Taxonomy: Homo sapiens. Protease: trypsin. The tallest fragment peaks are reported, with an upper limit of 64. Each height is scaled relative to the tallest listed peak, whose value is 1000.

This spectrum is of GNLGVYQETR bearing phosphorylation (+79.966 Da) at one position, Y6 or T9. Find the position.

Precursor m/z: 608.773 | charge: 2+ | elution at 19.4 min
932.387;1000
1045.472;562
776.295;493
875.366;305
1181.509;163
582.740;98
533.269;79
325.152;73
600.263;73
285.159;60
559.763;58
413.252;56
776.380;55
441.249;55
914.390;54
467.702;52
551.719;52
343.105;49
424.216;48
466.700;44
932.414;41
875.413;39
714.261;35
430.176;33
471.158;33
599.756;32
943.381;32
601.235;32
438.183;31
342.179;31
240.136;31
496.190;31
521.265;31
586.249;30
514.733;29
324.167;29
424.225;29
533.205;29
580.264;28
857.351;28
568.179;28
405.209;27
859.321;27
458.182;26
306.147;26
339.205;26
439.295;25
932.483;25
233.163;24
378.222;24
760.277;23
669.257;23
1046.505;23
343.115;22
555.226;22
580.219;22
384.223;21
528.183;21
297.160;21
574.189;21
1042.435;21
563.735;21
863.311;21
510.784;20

The modification is placed on Y6, which gives GNLGVY(ph)QETR. Looking at y3 at 405.209 and y4 at 533.269, the match is with Y6, not with T9.

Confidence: confident
Peak labels: 285.159 b3 | 324.167 b4-H2O | 325.152 b4-NH3 | 342.179 b4 | 343.105 internal VY(ph) | 384.223 internal NLGV | 405.209 y3 | 413.252 a5 | 424.216 b5-NH3 | 438.183 y6^2 | 441.249 b5 | 458.182 y7-NH3^2 | 466.700 y7^2 | 514.733 y8-NH3^2 | 528.183 internal GVY(ph)Q | 533.269 y4 | 580.264 y9^2 | 599.756 precursor-H2O^2 | 600.263 precursor-NH3^2 | 776.295 y5 | 857.351 y6-H2O | 875.366 y6 | 914.390 y7-H2O | 932.387 y7 | 1042.435 b9 | 1045.472 y8